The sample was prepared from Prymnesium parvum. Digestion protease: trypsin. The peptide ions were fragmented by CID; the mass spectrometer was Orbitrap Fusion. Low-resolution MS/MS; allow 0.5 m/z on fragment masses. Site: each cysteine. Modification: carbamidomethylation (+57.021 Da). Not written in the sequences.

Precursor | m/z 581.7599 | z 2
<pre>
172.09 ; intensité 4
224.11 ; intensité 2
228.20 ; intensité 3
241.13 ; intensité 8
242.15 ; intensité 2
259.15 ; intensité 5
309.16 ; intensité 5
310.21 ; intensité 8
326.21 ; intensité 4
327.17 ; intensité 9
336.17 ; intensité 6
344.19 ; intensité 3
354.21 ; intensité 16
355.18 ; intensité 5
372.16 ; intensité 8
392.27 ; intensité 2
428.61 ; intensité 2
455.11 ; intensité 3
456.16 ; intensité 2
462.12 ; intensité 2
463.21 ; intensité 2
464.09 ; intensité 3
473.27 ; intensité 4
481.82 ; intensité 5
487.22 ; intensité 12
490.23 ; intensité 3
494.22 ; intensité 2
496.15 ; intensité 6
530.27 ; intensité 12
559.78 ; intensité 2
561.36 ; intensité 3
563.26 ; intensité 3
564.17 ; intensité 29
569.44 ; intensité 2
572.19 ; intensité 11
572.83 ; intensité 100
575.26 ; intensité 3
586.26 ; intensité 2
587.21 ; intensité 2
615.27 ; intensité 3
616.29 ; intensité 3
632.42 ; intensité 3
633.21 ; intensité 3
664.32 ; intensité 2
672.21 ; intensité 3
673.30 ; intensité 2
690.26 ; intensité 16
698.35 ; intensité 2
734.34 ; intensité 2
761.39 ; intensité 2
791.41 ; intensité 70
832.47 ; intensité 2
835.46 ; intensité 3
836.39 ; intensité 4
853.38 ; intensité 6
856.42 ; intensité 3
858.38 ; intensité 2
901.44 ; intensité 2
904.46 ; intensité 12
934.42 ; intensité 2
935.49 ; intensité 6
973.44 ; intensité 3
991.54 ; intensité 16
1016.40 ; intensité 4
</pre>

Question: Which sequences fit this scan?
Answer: GNSITCGYYK
Match probability: 99%

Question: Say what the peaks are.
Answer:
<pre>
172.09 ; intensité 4 [b2]
224.11 ; intensité 2 [none]
228.20 ; intensité 3 [none]
241.13 ; intensité 8 [b3-H2O]
242.15 ; intensité 2 [none]
259.15 ; intensité 5 [b3]
309.16 ; intensité 5 [none]
310.21 ; intensité 8 [y2]
326.21 ; intensité 4 [none]
327.17 ; intensité 9 [none]
336.17 ; intensité 6 [none]
344.19 ; intensité 3 [a4]
354.21 ; intensité 16 [b4-H2O]
355.18 ; intensité 5 [none]
372.16 ; intensité 8 [b4]
392.27 ; intensité 2 [none]
428.61 ; intensité 2 [none]
455.11 ; intensité 3 [none]
456.16 ; intensité 2 [none]
462.12 ; intensité 2 [none]
463.21 ; intensité 2 [none]
464.09 ; intensité 3 [none]
473.27 ; intensité 4 [none]
481.82 ; intensité 5 [none]
487.22 ; intensité 12 [y8-H2O 2+]
490.23 ; intensité 3 [none]
494.22 ; intensité 2 [none]
496.15 ; intensité 6 [none]
530.27 ; intensité 12 [y4]
559.78 ; intensité 2 [none]
561.36 ; intensité 3 [none]
563.26 ; intensité 3 [none]
564.17 ; intensité 29 [none]
569.44 ; intensité 2 [none]
572.19 ; intensité 11 [none]
572.83 ; intensité 100 [parent-H2O 2+]
575.26 ; intensité 3 [none]
586.26 ; intensité 2 [none]
587.21 ; intensité 2 [none]
615.27 ; intensité 3 [b6-H2O]
616.29 ; intensité 3 [none]
632.42 ; intensité 3 [none]
633.21 ; intensité 3 [b6]
664.32 ; intensité 2 [none]
672.21 ; intensité 3 [none]
673.30 ; intensité 2 [none]
690.26 ; intensité 16 [y5 or b7]
698.35 ; intensité 2 [none]
734.34 ; intensité 2 [none]
761.39 ; intensité 2 [none]
791.41 ; intensité 70 [y6]
832.47 ; intensité 2 [none]
835.46 ; intensité 3 [b8-H2O]
836.39 ; intensité 4 [b8-NH3]
853.38 ; intensité 6 [b8]
856.42 ; intensité 3 [none]
858.38 ; intensité 2 [none]
901.44 ; intensité 2 [none]
904.46 ; intensité 12 [y7]
934.42 ; intensité 2 [none]
935.49 ; intensité 6 [none]
973.44 ; intensité 3 [y8-H2O]
991.54 ; intensité 16 [y8]
1016.40 ; intensité 4 [b9]
</pre>

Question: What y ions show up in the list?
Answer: y2, y4, y6, y7 and y8.